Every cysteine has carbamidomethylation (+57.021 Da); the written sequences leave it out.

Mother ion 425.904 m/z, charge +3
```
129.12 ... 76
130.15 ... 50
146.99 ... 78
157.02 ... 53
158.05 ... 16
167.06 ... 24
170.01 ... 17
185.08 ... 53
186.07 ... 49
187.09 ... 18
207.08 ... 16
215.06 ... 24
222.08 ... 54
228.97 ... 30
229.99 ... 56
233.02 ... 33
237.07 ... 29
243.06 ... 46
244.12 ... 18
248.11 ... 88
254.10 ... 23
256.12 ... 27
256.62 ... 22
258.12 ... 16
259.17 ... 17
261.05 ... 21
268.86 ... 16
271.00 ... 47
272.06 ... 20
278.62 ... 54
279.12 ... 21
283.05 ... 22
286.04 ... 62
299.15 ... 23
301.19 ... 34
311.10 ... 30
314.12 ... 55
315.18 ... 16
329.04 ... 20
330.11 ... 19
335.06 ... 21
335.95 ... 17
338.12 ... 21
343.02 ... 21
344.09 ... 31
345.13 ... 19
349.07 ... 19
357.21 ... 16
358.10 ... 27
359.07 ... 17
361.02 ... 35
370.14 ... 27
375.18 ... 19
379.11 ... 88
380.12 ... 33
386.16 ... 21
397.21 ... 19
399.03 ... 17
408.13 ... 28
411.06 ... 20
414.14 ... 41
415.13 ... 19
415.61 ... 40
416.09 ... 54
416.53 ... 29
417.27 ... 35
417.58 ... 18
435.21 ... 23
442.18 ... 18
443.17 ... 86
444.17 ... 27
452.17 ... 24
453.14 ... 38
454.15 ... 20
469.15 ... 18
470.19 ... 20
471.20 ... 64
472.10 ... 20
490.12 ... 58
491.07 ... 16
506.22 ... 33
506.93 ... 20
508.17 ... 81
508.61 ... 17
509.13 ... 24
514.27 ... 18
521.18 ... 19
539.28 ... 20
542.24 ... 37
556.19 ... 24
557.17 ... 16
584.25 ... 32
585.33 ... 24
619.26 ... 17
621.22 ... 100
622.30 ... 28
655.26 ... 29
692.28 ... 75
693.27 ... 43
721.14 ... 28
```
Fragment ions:
m/z 146.99: y1
m/z 248.11: y2
m/z 379.11: y3
m/z 508.17: y4
m/z 621.22: y5
m/z 692.28: y6
m/z 358.10: b4
m/z 471.20: b5
m/z 584.25: b6
m/z 655.26: b7
m/z 283.05: b3-H2O
m/z 472.10: b5 13C
m/z 622.30: y5 13C
m/z 693.27: y6 13C
Likeliest peptide: GKDGILALEMTK
Confidence: 99%
PTMs: none
Chemical formula: C55H98N14O18S
Monoisotopic mass: 1274.6904 Da
Intensity explained: 24%
Cleavages seen: 8 of 11
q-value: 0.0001
Species: Trichodesmium erythraeum
Precursor neutral mass: 1274.690 Da
Stretches of unproven order: G1-G4

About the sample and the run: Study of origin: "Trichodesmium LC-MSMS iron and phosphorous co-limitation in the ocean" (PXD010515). Source species: Trichodesmium erythraeum IMS101. Recorded for this sample: strain: IMS101. Digestion enzyme: trypsin. Acquisition instrument: Orbitrap Fusion. Fragments were measured at unit resolution, so match them within 0.5 m/z.